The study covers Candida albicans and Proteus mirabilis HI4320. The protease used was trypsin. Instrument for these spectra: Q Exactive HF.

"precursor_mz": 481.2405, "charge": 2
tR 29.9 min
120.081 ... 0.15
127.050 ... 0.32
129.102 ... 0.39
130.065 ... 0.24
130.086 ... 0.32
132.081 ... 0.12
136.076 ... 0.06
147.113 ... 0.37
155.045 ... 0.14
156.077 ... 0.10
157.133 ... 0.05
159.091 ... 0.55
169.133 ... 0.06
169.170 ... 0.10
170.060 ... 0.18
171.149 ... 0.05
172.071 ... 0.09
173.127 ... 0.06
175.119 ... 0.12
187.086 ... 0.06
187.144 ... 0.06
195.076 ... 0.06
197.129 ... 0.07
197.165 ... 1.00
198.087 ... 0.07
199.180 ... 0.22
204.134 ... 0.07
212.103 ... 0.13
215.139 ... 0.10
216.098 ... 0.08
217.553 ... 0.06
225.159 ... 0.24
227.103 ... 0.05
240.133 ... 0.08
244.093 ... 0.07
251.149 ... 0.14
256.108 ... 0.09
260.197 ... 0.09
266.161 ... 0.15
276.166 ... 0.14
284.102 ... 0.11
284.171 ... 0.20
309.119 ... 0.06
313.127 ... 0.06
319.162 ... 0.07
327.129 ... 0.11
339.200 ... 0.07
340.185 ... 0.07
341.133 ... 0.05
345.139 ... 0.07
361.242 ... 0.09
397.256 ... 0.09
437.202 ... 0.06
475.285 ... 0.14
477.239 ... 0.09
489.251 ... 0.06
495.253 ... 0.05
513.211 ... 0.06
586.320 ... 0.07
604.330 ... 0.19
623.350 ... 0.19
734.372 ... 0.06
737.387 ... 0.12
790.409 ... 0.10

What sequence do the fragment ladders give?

With a charge of 2+, the precursor at m/z 481.2405 amounts to 960.466 Da as a neutral molecule.

y series | from C-terminus | start H2O + H+ (19.018):
y1 147.113: +128.095 = K
y2 260.197: +113.084 = L/I
y3 361.242: +101.045 = T
y4 475.285: +114.043 = N
y5 604.330: +129.045 = E
y6 790.409: +186.079 = W
From the final y ion to the full peptide (MH+): 171.06 = maybe G + N; order not shown

Putting the steps together: {171.06}WENTLK. This is not a full sequence. Mass does not tell L from I, so L stands for either.

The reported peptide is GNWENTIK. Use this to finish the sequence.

GN weighs 171.064, for the gap of 171.06.
Peptide mass: 960.466 Da (calculated).

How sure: 0.99
What each peak is:
147.11 → y1+
260.20 → y2+
361.24 → y3+
475.29 → y4+
604.33 → y5+
790.41 → y6+
172.07 → b2+
129.10 → y1-H2O+
130.09 → y1-NH3+
586.32 → y5-H2O+
155.05 → b2-NH3+
327.13 → ENT-H2O internal
345.14 → ENT internal
159.09 → imm. W